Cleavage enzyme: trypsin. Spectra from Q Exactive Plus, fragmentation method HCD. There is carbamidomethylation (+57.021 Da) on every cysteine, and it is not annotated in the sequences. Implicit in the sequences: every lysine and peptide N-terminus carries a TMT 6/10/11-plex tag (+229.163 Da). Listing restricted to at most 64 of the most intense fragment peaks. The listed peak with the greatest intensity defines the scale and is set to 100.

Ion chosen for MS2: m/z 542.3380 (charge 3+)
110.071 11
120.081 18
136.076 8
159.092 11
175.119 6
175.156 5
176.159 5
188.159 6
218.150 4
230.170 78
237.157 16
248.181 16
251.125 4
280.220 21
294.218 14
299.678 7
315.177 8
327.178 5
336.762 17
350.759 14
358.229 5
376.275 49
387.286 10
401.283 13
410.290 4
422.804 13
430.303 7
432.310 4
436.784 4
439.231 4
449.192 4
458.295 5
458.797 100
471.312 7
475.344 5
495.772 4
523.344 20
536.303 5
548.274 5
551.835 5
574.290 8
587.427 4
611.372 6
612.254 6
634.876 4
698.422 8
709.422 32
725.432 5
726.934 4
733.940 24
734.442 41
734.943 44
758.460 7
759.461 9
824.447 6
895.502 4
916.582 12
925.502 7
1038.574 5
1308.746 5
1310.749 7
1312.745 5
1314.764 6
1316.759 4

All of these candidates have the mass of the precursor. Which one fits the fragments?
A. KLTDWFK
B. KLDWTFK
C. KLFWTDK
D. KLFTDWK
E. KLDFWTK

KLTDWFK (A). The b and y ions that match come to 13 for A, 8 for B, 6 for C, 6 for D and 6 for E.

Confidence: almost certain
Fragment matches: 376.28 [y1], 523.34 [y2], 709.42 [y3], 824.45 [y4], 925.50 [y5], 1038.57 [y6], 587.43 [b1], 294.22 [b1 2+], 350.76 [b2 2+], 401.28 [b3 2+], 916.58 [b4], 458.80 [b4 2+], 551.84 [b5 2+], 120.08 [imm F], 159.09 [imm W], 230.17 [tag ion]